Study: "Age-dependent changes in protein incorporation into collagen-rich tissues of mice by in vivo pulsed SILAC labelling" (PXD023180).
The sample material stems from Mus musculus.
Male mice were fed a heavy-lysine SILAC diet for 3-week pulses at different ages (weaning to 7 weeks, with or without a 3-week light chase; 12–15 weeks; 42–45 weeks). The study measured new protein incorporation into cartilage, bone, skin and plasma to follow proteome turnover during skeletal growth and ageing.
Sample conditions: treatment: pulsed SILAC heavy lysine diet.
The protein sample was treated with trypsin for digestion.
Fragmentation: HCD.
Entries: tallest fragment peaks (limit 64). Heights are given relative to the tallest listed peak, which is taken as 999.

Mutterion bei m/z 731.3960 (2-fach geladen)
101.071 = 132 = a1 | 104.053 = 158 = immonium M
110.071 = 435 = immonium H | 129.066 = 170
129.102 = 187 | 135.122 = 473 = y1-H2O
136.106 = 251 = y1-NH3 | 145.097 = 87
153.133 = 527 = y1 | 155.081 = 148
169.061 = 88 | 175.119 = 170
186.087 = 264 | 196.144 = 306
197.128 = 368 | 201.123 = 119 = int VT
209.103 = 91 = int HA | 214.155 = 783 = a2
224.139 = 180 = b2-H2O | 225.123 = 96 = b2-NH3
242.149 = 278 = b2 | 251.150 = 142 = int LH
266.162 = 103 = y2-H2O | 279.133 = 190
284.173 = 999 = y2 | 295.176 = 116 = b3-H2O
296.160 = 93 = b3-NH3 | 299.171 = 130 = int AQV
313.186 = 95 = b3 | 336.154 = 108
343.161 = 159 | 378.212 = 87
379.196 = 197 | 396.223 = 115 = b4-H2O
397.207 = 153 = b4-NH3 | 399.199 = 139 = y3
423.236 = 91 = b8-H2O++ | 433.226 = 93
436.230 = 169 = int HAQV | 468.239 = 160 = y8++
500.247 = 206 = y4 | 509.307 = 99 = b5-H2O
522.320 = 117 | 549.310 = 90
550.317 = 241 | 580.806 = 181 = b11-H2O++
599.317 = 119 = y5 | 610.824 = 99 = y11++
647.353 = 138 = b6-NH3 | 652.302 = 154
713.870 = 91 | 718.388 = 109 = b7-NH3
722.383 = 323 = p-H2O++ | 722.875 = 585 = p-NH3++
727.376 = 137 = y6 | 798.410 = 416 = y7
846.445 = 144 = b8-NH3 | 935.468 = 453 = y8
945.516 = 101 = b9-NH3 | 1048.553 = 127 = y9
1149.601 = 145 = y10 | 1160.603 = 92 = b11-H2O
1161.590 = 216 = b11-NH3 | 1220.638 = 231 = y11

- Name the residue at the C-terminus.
  K (lysine).

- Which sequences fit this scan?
  QIATLHAQVTDMK[Label:13C(6)], 0.99

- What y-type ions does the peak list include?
  y1, y2, y3, y4, y5, y6, y7, y8, y9, y10 and y11.